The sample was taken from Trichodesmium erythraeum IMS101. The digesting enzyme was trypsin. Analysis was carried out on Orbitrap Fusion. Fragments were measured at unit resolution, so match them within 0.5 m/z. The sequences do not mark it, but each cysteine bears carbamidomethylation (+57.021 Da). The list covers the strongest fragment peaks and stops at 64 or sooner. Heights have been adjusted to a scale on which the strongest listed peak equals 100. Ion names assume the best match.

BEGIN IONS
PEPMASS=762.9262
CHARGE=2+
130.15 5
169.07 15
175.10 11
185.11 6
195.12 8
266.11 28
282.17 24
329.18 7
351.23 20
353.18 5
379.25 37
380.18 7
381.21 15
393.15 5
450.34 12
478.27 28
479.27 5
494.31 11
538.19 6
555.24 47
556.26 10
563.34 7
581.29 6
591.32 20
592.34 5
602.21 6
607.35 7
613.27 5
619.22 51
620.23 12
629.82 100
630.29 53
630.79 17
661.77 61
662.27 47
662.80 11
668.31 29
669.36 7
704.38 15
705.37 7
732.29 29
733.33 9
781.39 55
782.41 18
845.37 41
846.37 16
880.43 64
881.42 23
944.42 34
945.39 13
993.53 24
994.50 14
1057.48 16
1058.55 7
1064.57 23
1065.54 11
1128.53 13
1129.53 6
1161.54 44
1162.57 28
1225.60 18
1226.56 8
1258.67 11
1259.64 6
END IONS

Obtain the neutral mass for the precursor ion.
Computed: 1523.838 Da. Method: (m/z − 1.00728) × 2.

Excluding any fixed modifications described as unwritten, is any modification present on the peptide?
Yes, the peptide carries oxidation on M13.

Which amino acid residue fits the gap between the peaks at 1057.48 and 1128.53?
Gap of 71.05 observed, consistent with residue mass 71.04 for alanine (A).

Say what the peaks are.
393.15,y3 +AM[+15.9949]R
619.22,y5 +PE
732.29,y6 +L
845.37,y7 +L
944.42,y8 +V
1057.48,y9 +I
1128.53,y10 +A
1225.60,y11 +P
613.27,y11(2+)
661.77,y12(2+) +P
581.29,b6
602.21,y5-NH3
185.11,b2-H2O
282.17,b3-H2O
379.25,b4-H2O
563.34,b6-H2O
175.10,y1 or a2
380.18,b4-H2O M+1
620.23,y5 M+1
733.33,y6 M+1
846.37,y7 M+1
945.39,y8 M+1
1058.55,y9 M+1
1129.53,y10 M+1
1226.56,y11 M+1

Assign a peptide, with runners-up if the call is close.
TTPPAIVLLPEAM[+15.9949]R, 0.99

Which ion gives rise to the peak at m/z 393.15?
Peak m/z 393.15 -> y3: the last 3 residues (AMR), charge 1+.

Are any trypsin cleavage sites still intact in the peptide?
Zero.

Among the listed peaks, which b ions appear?
b6.

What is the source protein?
ATP-binding region, ATPase-like (Tery_4127, Q10X89), residues 559 to 572.